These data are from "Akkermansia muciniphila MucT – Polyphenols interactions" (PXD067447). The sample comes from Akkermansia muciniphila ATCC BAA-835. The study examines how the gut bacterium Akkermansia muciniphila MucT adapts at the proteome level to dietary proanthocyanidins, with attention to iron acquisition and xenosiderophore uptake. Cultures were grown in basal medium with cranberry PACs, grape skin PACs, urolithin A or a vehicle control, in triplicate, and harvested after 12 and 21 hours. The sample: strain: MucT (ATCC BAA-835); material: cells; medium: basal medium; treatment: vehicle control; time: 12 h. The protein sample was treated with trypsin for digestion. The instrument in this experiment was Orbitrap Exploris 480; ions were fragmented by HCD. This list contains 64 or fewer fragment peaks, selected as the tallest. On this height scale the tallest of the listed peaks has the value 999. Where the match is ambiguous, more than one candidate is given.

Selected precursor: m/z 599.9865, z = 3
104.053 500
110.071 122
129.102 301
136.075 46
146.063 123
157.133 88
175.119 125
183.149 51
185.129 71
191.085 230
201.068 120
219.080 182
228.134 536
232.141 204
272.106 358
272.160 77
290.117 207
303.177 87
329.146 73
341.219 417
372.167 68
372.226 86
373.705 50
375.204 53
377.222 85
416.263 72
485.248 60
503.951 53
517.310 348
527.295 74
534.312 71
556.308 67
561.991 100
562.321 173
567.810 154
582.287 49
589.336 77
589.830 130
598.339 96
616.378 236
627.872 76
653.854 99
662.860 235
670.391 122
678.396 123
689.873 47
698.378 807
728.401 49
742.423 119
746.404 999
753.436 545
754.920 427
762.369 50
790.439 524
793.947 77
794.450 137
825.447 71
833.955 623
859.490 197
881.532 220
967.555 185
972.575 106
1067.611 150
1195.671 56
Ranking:
  MSALAEQWKHVTIAGR (confidence 0.99)
Modified residues: none | Chemical formula: C79H128N24O22S | Precursor mass error: +1.2 ppm | Explained intensity: 70% | Backbone bonds with an ion: 15 of 15 | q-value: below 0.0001 | From protein: Adenylosuccinate lyase (Amuc_1941, B2UNN8) | Measured neutral mass: 1796.938 Da
Peak annotations:
104.053,immonium M
110.071,immonium H
157.133,internal AL-CO
175.119,y1
185.129,internal AL
191.085,a2
201.068,b2-H2O
219.080,b2
232.141,y2
272.106,b3-H2O
272.160,internal SAL
290.117,b3
303.177,y3
329.146,internal AEQ
377.222,y7²⁺
416.263,y4
517.310,y5
527.295,y14³⁺
534.312,y9²⁺
556.308,y15³⁺
589.336,y10-H2O²⁺
589.830,y10-NH3²⁺
598.339,y10²⁺
616.378,y6
653.854,y11-H2O²⁺
662.860,y11²⁺
698.378,y12²⁺
746.404,y13-NH3²⁺
753.436,y7
754.920,y13²⁺
790.439,y14²⁺
825.447,y15-NH3²⁺
833.955,y15²⁺
881.532,y8
1067.611,y9
1195.671,y10